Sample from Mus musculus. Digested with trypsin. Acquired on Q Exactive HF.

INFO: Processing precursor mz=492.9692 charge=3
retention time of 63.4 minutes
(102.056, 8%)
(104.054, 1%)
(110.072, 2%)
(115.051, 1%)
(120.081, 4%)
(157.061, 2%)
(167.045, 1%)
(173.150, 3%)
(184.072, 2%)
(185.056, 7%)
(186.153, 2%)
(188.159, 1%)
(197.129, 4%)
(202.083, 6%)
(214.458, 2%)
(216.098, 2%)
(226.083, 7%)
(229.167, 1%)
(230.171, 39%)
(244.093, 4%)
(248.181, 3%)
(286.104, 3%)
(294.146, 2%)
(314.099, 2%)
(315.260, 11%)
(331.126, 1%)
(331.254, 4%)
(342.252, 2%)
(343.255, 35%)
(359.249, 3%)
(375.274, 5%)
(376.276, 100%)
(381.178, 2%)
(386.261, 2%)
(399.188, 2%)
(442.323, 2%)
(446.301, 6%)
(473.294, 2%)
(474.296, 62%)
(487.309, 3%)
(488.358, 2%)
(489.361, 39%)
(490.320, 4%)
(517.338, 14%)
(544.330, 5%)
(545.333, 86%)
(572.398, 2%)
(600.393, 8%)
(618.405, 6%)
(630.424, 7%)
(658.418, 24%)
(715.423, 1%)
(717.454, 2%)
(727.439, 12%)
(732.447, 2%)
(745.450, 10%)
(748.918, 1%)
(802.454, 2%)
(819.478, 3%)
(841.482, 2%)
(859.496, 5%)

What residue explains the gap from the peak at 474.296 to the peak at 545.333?
The observed gap, 71.037, agrees with the residue mass of alanine (A), 71.037.

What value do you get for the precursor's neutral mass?
With 1.00728 as the proton mass, (m/z − 1.00728) × 3 = 1475.886 Da.

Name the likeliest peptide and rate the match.
1. [+229.1629]-LMALSNEIK[+229.1629], probability 99%

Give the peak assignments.
102.056 -> imm(E), 104.054 -> imm(M), 184.072 -> internal SN-H2O, 202.083 -> internal SN, 216.098 -> internal NE-CO, 226.083 -> internal NE-H2O, 230.171 -> whole tag, 244.093 -> internal NE, 315.260 -> a(1), 331.126 -> internal SNE, 343.255 -> b(1), 359.249 -> y(1)-NH3, 376.276 -> y(1), 446.301 -> a(2), 474.296 -> b(2), 489.361 -> y(2), 517.338 -> a(3), 545.333 -> b(3), 600.393 -> y(3)-H2O, 618.405 -> y(3), 630.424 -> a(4), 658.418 -> b(4), 715.423 -> y(4)-NH3, 717.454 -> a(5), 727.439 -> b(5)-H2O, 732.447 -> y(4), 745.450 -> b(5), 802.454 -> y(5)-NH3, 819.478 -> y(5), 841.482 -> b(6)-H2O, 859.496 -> b(6)

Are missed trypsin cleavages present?
No site was missed.

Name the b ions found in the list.
b1, b2, b3, b4, b5 and b6.

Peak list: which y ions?
y1, y2, y3, y4 and y5.